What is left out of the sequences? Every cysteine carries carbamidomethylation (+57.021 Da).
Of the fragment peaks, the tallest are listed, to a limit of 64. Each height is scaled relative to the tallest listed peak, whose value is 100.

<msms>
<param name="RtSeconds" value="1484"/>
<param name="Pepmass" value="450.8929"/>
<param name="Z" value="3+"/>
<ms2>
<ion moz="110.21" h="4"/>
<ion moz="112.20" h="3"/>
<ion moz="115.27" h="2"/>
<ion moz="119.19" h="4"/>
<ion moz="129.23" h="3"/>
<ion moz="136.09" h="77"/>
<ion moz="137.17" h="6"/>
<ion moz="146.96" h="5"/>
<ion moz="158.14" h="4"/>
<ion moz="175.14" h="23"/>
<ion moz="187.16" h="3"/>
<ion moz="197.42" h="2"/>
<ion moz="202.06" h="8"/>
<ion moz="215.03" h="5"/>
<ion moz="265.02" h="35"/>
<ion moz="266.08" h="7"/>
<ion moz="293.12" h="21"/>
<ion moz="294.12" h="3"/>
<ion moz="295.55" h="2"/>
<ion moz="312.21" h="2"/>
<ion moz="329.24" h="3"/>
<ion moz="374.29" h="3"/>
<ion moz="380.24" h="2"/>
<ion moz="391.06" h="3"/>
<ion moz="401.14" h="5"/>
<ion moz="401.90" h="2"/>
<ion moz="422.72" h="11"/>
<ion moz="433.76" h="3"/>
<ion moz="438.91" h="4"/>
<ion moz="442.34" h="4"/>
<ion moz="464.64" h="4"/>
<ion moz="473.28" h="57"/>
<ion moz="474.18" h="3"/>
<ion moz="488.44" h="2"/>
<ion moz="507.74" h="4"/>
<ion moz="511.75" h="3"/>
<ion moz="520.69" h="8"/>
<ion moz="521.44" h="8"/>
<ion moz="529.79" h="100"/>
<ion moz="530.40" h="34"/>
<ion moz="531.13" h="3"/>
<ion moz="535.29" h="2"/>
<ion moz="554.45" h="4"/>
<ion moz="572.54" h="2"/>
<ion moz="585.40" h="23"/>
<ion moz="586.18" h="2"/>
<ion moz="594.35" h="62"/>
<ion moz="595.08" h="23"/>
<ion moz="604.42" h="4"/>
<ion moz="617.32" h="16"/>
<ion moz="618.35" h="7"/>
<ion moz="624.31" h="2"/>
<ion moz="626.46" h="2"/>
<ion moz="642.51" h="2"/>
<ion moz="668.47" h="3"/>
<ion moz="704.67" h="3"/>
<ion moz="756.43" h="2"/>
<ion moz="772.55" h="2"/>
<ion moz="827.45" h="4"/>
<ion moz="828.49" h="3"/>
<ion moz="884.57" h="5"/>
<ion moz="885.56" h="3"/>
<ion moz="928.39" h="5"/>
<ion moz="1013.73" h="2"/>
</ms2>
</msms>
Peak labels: 175.14 y1, 617.32 y5, 422.72 y7^2, 473.28 y8^2, 529.79 y9^2, 594.35 y10^2, 293.12 b2, 158.14 y1-NH3, 585.40 y10-H2O^2, 265.02 a2, 136.09 Y immonium, 618.35 y5 isotope
Top candidate: YELTARPESER
Probability: 99%
Modified residues: none; Theoretical neutral mass: 1349.6575 Da; Cleavages seen: 6 of 10; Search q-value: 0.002

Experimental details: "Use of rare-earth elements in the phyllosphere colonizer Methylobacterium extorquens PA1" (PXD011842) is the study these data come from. The sample was sourced from Methylorubrum extorquens PA1. Sample details: strain: PA1; material: bacterial cells. For digestion, trypsin was used. MS/MS on Orbitrap Fusion, fragmentation by HCD. Expect fragment mass errors of up to 0.5 m/z.